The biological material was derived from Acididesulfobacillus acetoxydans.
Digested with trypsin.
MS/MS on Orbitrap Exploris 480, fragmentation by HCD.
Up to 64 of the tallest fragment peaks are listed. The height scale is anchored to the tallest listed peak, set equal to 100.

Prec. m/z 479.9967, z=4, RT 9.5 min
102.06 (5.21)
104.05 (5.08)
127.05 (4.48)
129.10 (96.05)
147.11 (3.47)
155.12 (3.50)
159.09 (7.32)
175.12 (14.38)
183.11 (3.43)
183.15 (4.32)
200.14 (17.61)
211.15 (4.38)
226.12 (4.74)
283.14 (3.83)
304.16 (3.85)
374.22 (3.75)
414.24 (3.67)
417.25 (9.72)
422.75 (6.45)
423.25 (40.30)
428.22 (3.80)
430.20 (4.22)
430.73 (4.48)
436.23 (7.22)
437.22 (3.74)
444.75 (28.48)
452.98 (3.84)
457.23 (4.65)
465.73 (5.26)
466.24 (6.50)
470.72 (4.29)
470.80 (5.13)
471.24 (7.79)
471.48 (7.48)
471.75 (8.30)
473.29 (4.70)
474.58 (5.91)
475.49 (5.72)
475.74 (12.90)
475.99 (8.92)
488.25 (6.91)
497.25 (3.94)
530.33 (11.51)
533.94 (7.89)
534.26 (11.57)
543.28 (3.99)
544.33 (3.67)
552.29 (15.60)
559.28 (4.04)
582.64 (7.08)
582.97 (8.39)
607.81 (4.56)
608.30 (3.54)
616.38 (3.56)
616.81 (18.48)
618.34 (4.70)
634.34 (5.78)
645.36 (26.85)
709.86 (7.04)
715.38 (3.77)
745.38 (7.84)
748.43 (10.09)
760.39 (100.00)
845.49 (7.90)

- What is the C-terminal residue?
  Arginine (R)

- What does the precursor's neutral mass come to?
  Taking the proton mass 1.00728 off the m/z and then multiplying by 4 gives 1915.958 Da.

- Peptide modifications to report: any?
  No, nothing to report.

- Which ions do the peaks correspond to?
  y1 +R at 175.12, y3 +QA at 374.22, y7 2+ at 430.73, y8 2+ +D at 488.25, y9 2+ +K at 552.29, y10 2+ +E at 616.81, y11 2+ +W at 709.86, y12 2+ +A at 745.38, y12 3+ at 497.25, y14 3+ +KQ at 582.64, b4 at 428.22, b8 2+ at 471.75, y10-H2O 2+ at 607.81, y10-NH3 2+ at 608.30, b3-NH3 at 283.14, precursor-H2O 4+ at 475.49, precursor-NH3 4+ at 475.74, Imm-E at 102.06, Imm-M at 104.05, Imm-W at 159.09, precursor-NH3 4+ isotope at 475.99, y14 3+ isotope at 582.97

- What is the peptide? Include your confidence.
  GNKQAWEKDRQMAQAR
Confidence in the match: near certain, 99%
Looks chimeric with: AKDDILER, charge 2, m/z 480.26; its peaks: b2 at 200.14, y3 at 417.25, b4 at 430.20, y4 at 530.33, y5 at 645.36, y6 at 760.39